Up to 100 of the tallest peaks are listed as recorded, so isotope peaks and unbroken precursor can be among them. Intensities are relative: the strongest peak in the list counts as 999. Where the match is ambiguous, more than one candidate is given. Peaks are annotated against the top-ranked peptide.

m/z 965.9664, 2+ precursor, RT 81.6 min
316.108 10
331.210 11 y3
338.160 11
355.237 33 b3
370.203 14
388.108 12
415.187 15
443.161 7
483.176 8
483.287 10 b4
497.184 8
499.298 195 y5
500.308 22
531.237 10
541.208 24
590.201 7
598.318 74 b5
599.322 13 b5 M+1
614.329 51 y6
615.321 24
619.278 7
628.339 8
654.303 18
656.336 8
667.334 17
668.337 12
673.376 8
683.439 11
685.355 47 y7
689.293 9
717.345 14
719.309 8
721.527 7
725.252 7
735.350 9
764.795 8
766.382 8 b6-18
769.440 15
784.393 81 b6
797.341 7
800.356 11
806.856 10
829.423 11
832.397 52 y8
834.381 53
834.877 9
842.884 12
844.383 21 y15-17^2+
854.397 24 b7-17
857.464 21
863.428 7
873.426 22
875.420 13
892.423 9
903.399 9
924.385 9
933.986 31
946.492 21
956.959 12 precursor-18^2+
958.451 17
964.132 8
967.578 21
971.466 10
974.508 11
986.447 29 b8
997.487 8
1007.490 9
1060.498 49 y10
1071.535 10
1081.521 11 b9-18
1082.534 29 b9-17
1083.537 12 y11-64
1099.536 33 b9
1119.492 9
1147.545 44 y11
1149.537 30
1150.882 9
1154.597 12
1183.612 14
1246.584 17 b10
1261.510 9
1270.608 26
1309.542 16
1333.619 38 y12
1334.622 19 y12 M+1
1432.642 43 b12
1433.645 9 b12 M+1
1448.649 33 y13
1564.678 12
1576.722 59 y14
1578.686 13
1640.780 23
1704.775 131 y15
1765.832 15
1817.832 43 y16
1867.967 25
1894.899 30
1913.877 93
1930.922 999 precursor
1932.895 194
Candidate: ILQQDWSDLM[Oxidation]ADPAGVR (firm)
Calculated monoisotopic mass: 1929.9255 Da
Share of listed intensity explained: 65%
Precursor neutral mass: 1929.918 Da
Order not fixed by the main ion series: P13-A14, G15-R17

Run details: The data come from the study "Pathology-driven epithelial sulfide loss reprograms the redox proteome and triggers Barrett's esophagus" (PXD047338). Source species: Homo sapiens. Conditions of this sample: material: esophageal biopsy. Cleavage enzyme: trypsin. Spectrometer: timsTOF Pro 2.